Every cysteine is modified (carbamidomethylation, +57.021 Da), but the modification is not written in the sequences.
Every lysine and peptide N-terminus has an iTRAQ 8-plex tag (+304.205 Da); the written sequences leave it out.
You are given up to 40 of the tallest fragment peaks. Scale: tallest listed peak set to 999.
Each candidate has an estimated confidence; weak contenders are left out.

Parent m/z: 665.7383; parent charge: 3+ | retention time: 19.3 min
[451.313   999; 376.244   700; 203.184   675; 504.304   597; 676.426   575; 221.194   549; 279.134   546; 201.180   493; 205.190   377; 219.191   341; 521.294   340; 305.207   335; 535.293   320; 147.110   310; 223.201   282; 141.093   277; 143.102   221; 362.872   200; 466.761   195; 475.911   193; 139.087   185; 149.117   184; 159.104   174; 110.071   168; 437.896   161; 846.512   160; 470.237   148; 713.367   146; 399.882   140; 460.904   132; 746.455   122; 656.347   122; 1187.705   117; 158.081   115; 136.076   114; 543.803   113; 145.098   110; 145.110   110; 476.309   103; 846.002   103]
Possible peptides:
1. AQPAQSKPQK | good
Modifications: only the fixed ones
Monoisotopic mass: 1994.2041 Da
Mass error: -5.5 ppm
Backbone bonds with an ion: 4 of 9
Protein's organism: Sus scrofa
Order taken from the database: P3-K7, P8-Q9
Annotation:
- cleaved tag, 305.207
- b1, 376.244
- y1, 451.313
- a2, 476.309
- b2, 504.304
- y3, 676.426
- y8 2+, 746.455

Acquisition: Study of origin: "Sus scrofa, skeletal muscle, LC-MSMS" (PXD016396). The sample is from Sus scrofa domesticus. Sample conditions: run type: fraction series; strain: Duroc x Landrace x Large White crossbred; material: longissimus dorsi skeletal muscle; multiplexed diets: control (1.31% lysine), lysine deficiency (0.83% lysine), lysine rescue, pooled reference; fraction: 12. Proteins were digested with trypsin. Acquisition: HCD on Orbitrap Fusion.